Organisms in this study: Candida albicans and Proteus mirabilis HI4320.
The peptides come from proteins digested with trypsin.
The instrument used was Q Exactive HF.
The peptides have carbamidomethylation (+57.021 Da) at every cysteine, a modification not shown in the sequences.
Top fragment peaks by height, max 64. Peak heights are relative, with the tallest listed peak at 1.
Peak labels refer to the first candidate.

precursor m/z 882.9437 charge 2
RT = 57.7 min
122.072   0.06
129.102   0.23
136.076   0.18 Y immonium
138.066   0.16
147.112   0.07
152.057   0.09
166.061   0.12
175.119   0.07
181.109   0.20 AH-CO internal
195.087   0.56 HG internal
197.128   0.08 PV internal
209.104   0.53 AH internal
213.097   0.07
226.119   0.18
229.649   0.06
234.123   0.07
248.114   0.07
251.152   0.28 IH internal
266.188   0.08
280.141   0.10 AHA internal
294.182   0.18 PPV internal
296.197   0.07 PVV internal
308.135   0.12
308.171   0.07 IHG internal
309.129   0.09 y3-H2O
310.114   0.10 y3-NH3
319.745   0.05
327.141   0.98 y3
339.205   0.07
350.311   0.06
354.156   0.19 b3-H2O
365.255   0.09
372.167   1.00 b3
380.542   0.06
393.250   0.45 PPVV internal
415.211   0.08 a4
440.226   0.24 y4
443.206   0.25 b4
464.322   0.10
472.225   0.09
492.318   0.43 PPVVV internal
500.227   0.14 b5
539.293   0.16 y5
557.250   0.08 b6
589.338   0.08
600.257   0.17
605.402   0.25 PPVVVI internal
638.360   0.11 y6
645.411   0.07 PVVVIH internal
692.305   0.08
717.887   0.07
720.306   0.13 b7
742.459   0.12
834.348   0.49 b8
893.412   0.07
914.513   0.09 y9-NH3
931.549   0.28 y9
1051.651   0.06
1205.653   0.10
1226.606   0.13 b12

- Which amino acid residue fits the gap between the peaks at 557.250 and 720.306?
  The spacing comes out at 163.056. That corresponds to tyrosine (Y), residue mass 163.063.

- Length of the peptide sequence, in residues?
  It contains 17 residues.

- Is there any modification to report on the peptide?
  None to report.

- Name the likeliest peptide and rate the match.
  YAHAGGYNPPVVVIHGN, 99%

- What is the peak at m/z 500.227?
  The peak at m/z 500.227 is the ion b5, which here means the first 5 residues (YAHAG), charge 1+.